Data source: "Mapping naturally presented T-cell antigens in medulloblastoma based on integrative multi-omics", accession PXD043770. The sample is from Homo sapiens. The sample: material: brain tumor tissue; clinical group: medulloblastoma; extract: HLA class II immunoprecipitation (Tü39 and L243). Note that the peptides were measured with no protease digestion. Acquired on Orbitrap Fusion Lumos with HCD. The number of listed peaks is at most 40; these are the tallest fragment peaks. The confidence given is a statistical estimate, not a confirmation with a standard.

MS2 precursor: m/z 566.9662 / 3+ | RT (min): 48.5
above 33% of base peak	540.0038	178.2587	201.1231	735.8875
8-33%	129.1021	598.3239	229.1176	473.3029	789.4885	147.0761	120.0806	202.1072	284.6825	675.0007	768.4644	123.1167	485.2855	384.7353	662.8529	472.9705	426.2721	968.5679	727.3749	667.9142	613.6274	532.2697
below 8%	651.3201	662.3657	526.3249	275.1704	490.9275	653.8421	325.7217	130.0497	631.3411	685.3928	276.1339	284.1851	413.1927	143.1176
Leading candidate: DIFQHLDKAVEQKQ
P(correct): 0.99
PTMs: none
Chemical formula: C75H119N21O24
Calculated mass: 1697.8737 Da
Mass error: +1.8 ppm
Protein match: Multiple inositol polyphosphate phosphatase 1 (MINPP1, Q9UNW1)
Protein positions: 342-355
Order not fixed by the main ion series: D1-I2, F3-Q4, H5-A9, E11-Q12
Peak identities: 147.0761 = y1, 275.1704 = y2, 532.2697 = y4, 631.3411 = y5, 598.3239 = y10++, 735.8875 = y12++, 490.9275 = y12+++, 229.1176 = b2, 130.0497 = y1-NH3, 653.8421 = y11-NH3++, 727.3749 = y12-NH3++, 201.1231 = a2, 413.1927 = internal FQH, 120.0806 = Imm-F